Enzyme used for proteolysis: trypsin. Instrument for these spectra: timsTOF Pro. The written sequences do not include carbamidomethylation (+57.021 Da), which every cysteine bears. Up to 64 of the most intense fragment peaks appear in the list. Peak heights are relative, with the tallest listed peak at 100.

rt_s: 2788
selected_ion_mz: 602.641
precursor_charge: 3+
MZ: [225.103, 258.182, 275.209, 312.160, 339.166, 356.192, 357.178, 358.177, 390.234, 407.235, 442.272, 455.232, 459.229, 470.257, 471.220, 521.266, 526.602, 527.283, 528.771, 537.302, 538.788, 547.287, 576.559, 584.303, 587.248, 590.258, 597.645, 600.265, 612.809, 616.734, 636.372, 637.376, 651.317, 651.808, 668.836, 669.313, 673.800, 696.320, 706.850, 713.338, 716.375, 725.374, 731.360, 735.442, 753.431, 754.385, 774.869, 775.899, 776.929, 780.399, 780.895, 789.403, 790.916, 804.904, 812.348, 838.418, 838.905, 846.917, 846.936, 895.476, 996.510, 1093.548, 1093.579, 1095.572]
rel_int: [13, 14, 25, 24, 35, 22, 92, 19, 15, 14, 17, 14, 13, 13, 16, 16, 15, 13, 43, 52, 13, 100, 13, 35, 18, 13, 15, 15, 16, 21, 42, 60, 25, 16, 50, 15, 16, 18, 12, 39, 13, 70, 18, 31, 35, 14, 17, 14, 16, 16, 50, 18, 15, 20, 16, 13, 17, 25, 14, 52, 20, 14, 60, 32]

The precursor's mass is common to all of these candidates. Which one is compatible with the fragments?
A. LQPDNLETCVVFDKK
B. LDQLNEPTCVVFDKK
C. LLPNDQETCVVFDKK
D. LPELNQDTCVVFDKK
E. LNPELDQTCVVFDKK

B, namely LDQLNEPTCVVFDKK. Matches among the b and y ions: 8 for A, 17 for B, 8 for C, 8 for D and 8 for E.

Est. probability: 0.99
Ion assignments: y2-NH3 at 258.182, y2 at 275.209, b3-H2O at 339.166, internal-QLN at 356.192, b3 at 357.178, y3 at 390.234, b4 at 470.257, internal-DQLN at 471.220, y13+++ at 526.602, y4 at 537.302, y9++ at 547.287, b5 at 584.303, y5 at 636.372, y11++ at 668.836, b6-NH3 at 696.320, b6 at 713.338, y12-H2O++ at 716.375, y12++ at 725.374, y6 at 735.442, y13-H2O++ at 780.399, y13-NH3++ at 780.895, y13++ at 789.403, y14-NH3++ at 838.418, y14++ at 846.917, y7 at 895.476, y8 at 996.510, y9 at 1093.579